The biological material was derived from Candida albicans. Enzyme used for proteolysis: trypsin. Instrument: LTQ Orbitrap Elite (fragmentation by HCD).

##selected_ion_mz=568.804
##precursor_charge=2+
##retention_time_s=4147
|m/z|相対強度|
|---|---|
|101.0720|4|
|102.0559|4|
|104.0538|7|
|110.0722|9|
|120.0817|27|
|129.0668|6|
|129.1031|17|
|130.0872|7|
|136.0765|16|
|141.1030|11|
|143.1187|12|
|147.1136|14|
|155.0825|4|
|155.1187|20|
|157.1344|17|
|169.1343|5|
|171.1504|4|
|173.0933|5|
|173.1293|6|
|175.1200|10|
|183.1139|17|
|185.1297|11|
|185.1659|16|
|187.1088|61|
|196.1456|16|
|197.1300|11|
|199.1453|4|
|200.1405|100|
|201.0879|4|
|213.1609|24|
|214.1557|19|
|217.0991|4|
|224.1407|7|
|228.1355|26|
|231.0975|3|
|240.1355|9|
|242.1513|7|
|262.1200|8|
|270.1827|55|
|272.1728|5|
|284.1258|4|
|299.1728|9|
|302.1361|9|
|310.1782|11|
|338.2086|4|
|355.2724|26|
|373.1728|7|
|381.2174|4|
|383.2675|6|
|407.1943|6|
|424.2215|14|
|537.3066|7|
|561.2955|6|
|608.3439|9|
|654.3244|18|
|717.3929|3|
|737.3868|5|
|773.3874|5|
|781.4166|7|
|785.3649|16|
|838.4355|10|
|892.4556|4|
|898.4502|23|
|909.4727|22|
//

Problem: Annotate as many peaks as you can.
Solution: 200.1405 [a2] | 228.1355 [b2] | 909.4727 [y8] | 129.1031 [y1-H2O] | 136.0765 [immonium Y] | 147.1136 [y1] | 424.2215 [y3] | 310.1782 [y2] | 838.4355 [y7] | 608.3439 [y5] | 302.1361 [int. ATE] | 299.1728 [b3] | 130.0872 [y1-NH3] | 537.3066 [y4] | 373.1728 [int. ATEA] | 407.1943 [y3-NH3] | 737.3868 [y6] | 284.1258 [int. ATE-H2O] | 102.0559 [immonium E]

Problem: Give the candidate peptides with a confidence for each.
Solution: {"NIATEALNYK": "99%"}